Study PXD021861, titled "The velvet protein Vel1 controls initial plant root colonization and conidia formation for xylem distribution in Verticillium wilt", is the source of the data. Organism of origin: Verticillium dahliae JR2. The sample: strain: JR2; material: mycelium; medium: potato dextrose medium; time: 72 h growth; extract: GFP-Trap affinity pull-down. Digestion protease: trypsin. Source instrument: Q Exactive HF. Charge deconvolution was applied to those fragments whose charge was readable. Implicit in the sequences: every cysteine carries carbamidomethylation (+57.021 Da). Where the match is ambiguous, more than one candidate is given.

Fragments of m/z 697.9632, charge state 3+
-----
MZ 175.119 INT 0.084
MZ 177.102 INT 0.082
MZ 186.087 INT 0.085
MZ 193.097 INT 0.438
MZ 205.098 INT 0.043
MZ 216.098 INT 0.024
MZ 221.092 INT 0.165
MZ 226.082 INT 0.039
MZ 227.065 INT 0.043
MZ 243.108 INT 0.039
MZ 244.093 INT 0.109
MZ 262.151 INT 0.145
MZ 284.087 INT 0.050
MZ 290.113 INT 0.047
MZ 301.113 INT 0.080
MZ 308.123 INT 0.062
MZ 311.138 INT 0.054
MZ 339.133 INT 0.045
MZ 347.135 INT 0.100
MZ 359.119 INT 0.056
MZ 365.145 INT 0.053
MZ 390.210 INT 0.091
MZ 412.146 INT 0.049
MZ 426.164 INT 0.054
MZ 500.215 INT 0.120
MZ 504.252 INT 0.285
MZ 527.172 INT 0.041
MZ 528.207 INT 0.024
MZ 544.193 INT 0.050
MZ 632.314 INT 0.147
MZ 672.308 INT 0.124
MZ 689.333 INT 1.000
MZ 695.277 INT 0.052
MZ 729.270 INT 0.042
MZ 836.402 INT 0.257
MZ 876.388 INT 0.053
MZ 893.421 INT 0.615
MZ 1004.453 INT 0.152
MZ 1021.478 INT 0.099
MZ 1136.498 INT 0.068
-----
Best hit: GYSGYGQDQDQGFGQNQSR, near certain
Elemental formula: C86H122N28O34
Monoisotopic mass: 2090.8678 Da
Bond coverage: 14 of 18
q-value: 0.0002
Precursor neutral mass: 2090.868 Da
Fragment ions:
  175.119 y1
  177.102 int(GF-CO)
  186.087 int(GQ)
  193.097 a2
  205.098 int(GF)
  216.098 int(QS)
  221.092 b2
  243.108 int(QN)
  244.093 int(QD)
  262.151 y2
  290.113 b3-H2O
  301.113 int(GQD)
  308.123 b3
  347.135 b4-H2O
  359.119 int(DQD)
  365.145 b4
  390.210 y3
  500.215 a5
  504.252 y4
  528.207 b5
  632.314 y5
  672.308 y6-NH3
  689.333 y6
  695.277 b7-H2O
  836.402 y7
  876.388 y8-NH3
  893.421 y8
  1004.453 y9-NH3
  1021.478 y9
  1136.498 y10